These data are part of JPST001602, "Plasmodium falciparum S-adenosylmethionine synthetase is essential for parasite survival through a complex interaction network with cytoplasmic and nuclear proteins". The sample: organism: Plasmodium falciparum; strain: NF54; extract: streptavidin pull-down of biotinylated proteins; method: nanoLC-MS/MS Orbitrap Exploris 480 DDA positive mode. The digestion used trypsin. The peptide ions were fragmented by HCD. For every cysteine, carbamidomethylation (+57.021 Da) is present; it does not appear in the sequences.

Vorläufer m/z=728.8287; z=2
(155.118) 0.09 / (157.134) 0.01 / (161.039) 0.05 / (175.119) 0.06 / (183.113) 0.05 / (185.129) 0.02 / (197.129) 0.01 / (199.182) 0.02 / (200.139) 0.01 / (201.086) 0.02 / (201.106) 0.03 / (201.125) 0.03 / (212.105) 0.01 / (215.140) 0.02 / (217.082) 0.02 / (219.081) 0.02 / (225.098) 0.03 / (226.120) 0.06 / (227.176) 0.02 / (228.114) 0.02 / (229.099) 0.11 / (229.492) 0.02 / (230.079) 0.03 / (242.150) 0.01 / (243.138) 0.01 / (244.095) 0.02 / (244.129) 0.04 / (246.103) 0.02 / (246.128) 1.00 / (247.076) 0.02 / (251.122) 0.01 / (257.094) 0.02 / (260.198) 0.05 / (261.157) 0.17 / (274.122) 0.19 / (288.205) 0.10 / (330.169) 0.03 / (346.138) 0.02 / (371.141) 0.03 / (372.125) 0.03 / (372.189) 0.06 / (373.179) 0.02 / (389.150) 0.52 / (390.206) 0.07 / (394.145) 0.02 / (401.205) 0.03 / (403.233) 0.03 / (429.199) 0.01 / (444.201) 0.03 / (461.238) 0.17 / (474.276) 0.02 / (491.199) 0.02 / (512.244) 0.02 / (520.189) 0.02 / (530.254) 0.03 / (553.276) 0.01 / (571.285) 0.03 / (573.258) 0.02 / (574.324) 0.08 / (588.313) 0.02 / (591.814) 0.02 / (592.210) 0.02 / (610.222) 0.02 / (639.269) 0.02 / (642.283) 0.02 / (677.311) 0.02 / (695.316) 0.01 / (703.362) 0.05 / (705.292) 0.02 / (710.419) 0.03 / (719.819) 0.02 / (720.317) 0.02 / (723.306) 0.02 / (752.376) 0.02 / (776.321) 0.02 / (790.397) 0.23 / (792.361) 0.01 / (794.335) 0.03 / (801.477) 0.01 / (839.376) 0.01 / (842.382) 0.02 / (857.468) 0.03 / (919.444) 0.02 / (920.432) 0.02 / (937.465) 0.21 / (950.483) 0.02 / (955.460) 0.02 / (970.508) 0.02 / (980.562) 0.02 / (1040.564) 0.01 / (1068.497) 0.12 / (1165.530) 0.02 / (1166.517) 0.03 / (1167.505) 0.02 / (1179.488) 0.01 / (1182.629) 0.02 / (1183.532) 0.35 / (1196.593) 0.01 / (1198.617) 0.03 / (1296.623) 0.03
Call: CLDMFSELAENK, confident
Formula: C61H97N15O22S2
Precursor error: +3.7 ppm
Share of listed intensity explained: 67%
Observed mass: 1455.643 Da
Order not shown by the fragments: A9-E10, N11-K12
Assigned peaks: 261.157 [y2 +NK] | 461.238 [y4 +AE] | 574.324 [y5 +L] | 703.362 [y6 +E] | 790.397 [y7 +S] | 937.465 [y8 +F] | 1068.497 [y9 +M] | 1183.532 [y10 +D] | 1296.623 [y11 +L] | 274.122 [b2 +CL] | 389.150 [b3 +D] | 520.189 [b4 +M] | 244.129 [y2-NH3] | 372.189 [y3-H2O] | 373.179 [y3-NH3] | 919.444 [y8-H2O] | 920.432 [y8-NH3] | 1165.530 [y10-H2O] | 1166.517 [y10-NH3] | 371.141 [b3-H2O] | 246.128 [a2] | 719.819 [precursor-H2O^2] | 720.317 [precursor-NH3^2] | 157.134 [int. LA-CO] | 185.129 [int. LA] | 201.086 [int. AE] | 217.082 [int. SE] | 219.081 [int. DM-CO] | 244.095 [int. EN] | 247.076 [int. DM] | 330.169 [int. SEL] | 394.145 [int. DMF] | 401.205 [int. SELA]